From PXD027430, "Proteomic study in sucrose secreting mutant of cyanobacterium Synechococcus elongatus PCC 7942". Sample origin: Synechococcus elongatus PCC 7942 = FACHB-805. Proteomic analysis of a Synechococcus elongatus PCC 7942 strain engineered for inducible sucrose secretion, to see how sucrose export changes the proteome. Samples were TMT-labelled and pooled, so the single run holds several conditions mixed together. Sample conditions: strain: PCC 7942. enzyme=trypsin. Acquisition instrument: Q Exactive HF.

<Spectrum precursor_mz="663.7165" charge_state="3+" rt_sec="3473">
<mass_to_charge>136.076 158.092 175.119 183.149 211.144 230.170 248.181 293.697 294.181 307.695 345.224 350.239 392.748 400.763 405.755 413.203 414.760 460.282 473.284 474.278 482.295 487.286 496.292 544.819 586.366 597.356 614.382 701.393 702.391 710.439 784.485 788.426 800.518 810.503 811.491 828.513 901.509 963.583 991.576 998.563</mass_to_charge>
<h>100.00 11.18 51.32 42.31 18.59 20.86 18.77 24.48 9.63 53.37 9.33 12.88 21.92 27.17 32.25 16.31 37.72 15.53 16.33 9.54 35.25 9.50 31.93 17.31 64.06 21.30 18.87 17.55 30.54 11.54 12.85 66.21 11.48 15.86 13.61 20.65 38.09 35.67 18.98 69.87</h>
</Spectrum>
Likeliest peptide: [TMT6plex]-RVEITYPLSDIQAVR
Chance of being right: 99%
Elemental formula: C86[13C]4H150N23[15N]O26
Precursor error: +1.0 ppm
Share of listed intensity explained: 83%
Backbone bonds with an ion: 10 of 14
Peak identities: imm(Y) at 136.076; y(1)-NH3 at 158.092; y(1) at 175.119; int(PL-CO) at 183.149; int(PL) at 211.144; intact tag at 230.170; b(3)++ at 307.695; y(3) at 345.224; b(5)-H2O++ at 405.755; int(PLSD) at 413.203; b(5)++ at 414.760; y(4) at 473.284; b(6)-H2O++ at 487.286; b(6)++ at 496.292; b(7)++ at 544.819; y(5) at 586.366; b(3)-NH3 at 597.356; b(3) at 614.382; y(6) at 701.393; b(10)++ at 702.391; b(4)-NH3 at 710.439; y(7) at 788.426; a(5) at 800.518; b(5)-H2O at 810.503; b(5)-NH3 at 811.491; b(5) at 828.513; y(8) at 901.509; a(6) at 963.583; b(6) at 991.576; y(9) at 998.563